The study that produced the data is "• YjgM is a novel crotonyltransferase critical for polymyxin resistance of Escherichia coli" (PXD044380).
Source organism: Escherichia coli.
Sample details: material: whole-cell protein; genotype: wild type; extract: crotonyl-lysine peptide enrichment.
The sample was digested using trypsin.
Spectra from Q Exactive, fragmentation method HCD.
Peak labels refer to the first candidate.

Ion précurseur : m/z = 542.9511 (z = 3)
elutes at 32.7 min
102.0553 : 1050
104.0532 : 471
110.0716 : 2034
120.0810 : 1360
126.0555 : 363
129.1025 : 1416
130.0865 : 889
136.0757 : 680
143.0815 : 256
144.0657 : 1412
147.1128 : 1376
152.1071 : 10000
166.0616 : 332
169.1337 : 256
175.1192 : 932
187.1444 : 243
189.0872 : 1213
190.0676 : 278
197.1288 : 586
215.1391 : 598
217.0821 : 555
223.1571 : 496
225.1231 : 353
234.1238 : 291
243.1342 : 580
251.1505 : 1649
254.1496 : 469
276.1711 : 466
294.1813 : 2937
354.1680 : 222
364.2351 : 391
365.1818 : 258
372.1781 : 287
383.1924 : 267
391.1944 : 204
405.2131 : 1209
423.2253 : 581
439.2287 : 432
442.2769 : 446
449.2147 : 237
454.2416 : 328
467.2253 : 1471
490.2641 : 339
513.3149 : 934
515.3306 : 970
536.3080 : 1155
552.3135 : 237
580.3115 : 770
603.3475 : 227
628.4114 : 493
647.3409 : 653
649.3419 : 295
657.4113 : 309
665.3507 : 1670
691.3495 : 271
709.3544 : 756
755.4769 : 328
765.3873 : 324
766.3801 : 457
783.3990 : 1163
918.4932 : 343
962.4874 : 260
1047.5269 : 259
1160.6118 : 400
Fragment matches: 147.1128 -> y1 | 294.1813 -> y2 | 423.2253 -> y3 | 536.3080 -> y4 | 665.3507 -> y5 | 918.4932 -> y7 | 1047.5269 -> y8 | 1160.6118 -> y9 | 649.3419 -> y10++ | 217.0821 -> b2 | 467.2253 -> b4 | 580.3115 -> b5 | 709.3544 -> b6 | 766.3801 -> b7 | 962.4874 -> b8 | 129.1025 -> y1-H2O | 130.0865 -> y1-NH3 | 276.1711 -> y2-H2O | 405.2131 -> y3-H2O | 647.3409 -> y5-H2O | 449.2147 -> b4-H2O | 691.3495 -> b6-H2O | 189.0872 -> a2 | 439.2287 -> a4 | 552.3135 -> a5 | 187.1444 -> internal TL-CO | 197.1288 -> internal TL-H2O | 215.1391 -> internal TL | 223.1571 -> internal LH-CO | 225.1231 -> internal LE-H2O | 243.1342 -> internal LE | 251.1505 -> internal LH | 254.1496 -> internal GK[Crotonyl] | 354.1680 -> internal ELE-H2O | 364.2351 -> internal LHL | 365.1818 -> internal EGK[Crotonyl]-H2O | 372.1781 -> internal ELE | 383.1924 -> internal EGK[Crotonyl] | 102.0553 -> imm(E) | 110.0716 -> imm(H) | 120.0810 -> imm(F)
Putative peptide: DTLHLEGK[Crotonyl]ELEFK
Confidence: high
Also possible: none found
Precursor mass error: +0.8 ppm | Explained intensity: 59% | Cleavages seen: 11 of 12 | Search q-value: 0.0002 | Source protein: Small ribosomal subunit protein bS1 (rpsA, P0AG69) | Position in protein: 143-155 | Species: Escherichia coli | Measured neutral mass: 1625.831 Da